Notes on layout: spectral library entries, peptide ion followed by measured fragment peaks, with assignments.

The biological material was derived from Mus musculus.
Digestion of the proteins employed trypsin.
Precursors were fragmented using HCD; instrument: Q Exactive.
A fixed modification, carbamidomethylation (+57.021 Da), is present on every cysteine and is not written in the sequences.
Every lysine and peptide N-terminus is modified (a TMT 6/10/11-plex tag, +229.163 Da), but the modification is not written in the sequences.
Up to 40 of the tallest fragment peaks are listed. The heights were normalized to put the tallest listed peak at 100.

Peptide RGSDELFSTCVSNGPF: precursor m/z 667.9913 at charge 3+
102.055(12) = imm(E)
110.071(100)
120.081(37) = imm(F)
133.043(20) = imm(C(cam))
155.081(18)
159.091(20)
175.119(10)
224.103(12)
230.170(57) = intact tag
248.180(26)
263.139(50) = y(2)
315.259(7)
320.160(8) = y(3)
323.179(16) = b(4)++
343.254(9)
376.275(43)
387.700(19) = b(5)++
433.296(10)
444.242(14) = b(6)++
475.343(21)
517.776(19) = b(7)++
546.380(40)
552.287(12) = b(8)-H2O++
561.292(13) = b(8)++
593.806(8)
602.811(12) = b(9)-H2O++
635.909(26)
637.320(14)
645.349(11) = b(4)
646.325(13)
646.364(8)
659.464(19)
677.834(21)
682.826(8) = b(10)-H2O++
691.831(14) = b(10)++
761.386(25)
887.476(7) = b(6)
947.464(8)
1076.507(8)
1205.547(13)
Match confidence: 99%

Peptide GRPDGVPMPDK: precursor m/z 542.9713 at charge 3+
110.071(86)
153.102(27)
175.119(13)
201.105(28) = internal-PM-CO
229.100(11) = internal-PM
230.170(85) = intact tag
248.180(21)
292.197(17)
294.681(21) = y(3)++
304.689(20)
328.189(96) = b(4)++
340.207(11)
340.709(11)
356.700(44) = b(5)++
376.275(99) = y(1)
389.226(13)
389.727(13)
392.237(47)
406.234(15) = b(6)++
426.265(14) = b(2)-NH3
454.760(36) = b(7)++
471.312(20)
491.302(23) = y(2)
506.284(15)
511.323(15)
520.280(13) = b(8)++
525.359(15)
588.354(100) = y(3)
655.370(13) = b(4)
695.366(23) = b(5)-NH3
712.392(11) = b(5)
719.394(12) = y(4)
735.393(12)
735.892(15)
766.439(12)
783.466(23) = a(6)
794.434(15) = b(6)-NH3
811.461(14) = b(6)
816.448(20) = y(5)
1011.559(14)
Match confidence: 99%